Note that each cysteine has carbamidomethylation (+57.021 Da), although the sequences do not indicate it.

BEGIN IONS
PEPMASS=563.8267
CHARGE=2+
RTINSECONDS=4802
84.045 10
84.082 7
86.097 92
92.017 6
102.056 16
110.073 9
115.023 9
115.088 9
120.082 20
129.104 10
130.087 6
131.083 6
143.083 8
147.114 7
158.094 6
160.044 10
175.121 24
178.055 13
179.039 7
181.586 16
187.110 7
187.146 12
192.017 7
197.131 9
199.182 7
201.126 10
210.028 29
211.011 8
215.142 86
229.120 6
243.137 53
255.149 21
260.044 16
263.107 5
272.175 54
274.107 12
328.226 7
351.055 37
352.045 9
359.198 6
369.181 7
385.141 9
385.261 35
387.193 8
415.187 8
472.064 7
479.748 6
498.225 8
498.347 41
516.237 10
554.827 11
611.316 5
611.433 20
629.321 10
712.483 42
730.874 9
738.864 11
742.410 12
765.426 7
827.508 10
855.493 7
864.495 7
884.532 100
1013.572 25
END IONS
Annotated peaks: y1 +R 175.121, y2 +P 272.175, y3 +I 385.261, y4 +I 498.347, y5 +L 611.433, y6 +T 712.483, y7 +D 827.508, y8 +G 884.532, y9 +E 1013.572, b2 +LE 243.137, b4 +GD 415.187, b5 +T 516.237, b6 +L 629.321, b7 +I 742.410, b8 +I 855.493, y1-NH3 158.094, y2-NH3 255.149, b5-H2O 498.225, b6-H2O 611.316, a2 215.142, a4 387.193, precursor-H2O 2+ 554.827, int. GDT 274.107, int. TLI 328.226, imm(E-H2O) 84.045, imm(L/I) 86.097, imm(E) 102.056
Assignment: LEGDTLIIPR
Estimated probability: 99%
Other candidates: n/a
Modified residues: none
Elemental formula: C50H87N13O16
Explained intensity: 66%
Backbone bonds with an ion: 9 of 9
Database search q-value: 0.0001
Protein: Basement membrane-specific heparan sulfate proteoglycan core protein (HSPG2, P98160)
Position in protein: 3258-3267
Organism: Homo sapiens
Order not shown by the fragments: none

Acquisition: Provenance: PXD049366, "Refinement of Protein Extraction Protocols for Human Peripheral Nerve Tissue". The sample derives from Homo sapiens. The sample was digested using trypsin. The fragmentation method was HCD, and the measurements were made on Orbitrap Eclipse.